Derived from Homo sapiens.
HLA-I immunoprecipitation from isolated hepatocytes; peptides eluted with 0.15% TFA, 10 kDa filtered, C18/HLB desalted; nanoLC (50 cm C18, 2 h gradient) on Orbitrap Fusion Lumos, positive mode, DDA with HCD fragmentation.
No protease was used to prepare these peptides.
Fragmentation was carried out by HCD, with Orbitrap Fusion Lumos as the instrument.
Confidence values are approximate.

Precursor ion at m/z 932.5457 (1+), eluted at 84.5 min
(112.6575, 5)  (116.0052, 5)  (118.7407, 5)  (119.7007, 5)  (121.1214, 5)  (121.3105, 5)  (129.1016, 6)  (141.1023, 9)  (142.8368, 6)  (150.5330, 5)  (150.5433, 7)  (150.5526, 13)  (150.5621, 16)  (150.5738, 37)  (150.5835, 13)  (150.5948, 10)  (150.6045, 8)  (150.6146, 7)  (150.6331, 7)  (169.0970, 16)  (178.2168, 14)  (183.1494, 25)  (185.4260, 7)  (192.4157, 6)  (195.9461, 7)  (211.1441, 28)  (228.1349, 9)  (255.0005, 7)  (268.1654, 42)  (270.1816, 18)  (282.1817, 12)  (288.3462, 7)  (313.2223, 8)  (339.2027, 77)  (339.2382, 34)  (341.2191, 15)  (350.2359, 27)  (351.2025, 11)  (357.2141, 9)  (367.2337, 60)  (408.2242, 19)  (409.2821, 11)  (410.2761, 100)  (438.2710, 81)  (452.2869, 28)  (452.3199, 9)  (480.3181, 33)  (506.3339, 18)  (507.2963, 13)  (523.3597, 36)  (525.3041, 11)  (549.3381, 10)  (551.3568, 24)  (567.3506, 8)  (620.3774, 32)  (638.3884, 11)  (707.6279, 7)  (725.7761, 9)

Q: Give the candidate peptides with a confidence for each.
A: APIGVISLY
Confidence in the match: secure, 99%

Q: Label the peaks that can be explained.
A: 141.1023 a2, 169.0970 b2, 268.1654 PIG internal, 270.1816 IGV internal, 282.1817 b3, 339.2027 b4, 357.2141 GVIS internal, 367.2337 PIGV internal, 410.2761 a5, 438.2710 b5, 480.3181 PIGVI internal, 523.3597 a6, 551.3568 b6, 567.3506 PIGVIS internal, 620.3774 b7-H2O, 638.3884 b7